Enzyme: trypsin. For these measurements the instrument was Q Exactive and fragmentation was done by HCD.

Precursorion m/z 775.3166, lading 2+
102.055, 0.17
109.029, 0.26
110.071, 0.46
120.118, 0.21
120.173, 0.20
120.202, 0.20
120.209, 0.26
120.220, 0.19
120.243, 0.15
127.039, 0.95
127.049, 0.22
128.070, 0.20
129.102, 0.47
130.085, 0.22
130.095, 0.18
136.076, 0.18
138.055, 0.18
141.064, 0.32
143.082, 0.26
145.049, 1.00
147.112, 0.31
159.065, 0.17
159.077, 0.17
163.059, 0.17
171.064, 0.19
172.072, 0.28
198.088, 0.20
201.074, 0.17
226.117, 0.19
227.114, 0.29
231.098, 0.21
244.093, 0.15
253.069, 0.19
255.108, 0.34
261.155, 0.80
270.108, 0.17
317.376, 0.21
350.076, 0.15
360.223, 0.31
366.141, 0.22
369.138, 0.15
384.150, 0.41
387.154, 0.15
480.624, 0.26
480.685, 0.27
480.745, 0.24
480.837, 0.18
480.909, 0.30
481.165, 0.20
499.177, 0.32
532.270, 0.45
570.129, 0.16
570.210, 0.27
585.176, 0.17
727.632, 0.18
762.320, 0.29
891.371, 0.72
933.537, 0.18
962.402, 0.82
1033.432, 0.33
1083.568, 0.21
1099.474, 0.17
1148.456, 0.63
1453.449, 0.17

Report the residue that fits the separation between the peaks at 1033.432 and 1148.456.
The peaks are 115.024 apart, matching aspartate (D) with residue mass 115.027.

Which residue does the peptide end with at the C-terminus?
Lysine, symbol K.

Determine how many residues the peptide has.
It has 16 residues.

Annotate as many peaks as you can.
147.112: y1 +K, 261.155: y2 +N, 360.223: y3 +V, 532.270: y5 +GD, 762.320: y7 +DD, 891.371: y8 +E, 962.402: y9 +A, 1033.432: y10 +A, 1148.456: y11 +D, 172.072: b3 +GGG, 129.102: y1-H2O, 130.085: y1-NH3, 255.108: b4-H2O, 384.150: b5-H2O, 499.177: b6-H2O, 570.210: b7-H2O, 102.055: imm. E

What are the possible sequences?
GGGTEDAAEDDGDVNK (99%)

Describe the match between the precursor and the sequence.
The calculated m/z equals 775.3161; accordingly, the error equals +0.7 ppm.

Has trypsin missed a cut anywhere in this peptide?
Missed cleavages: none.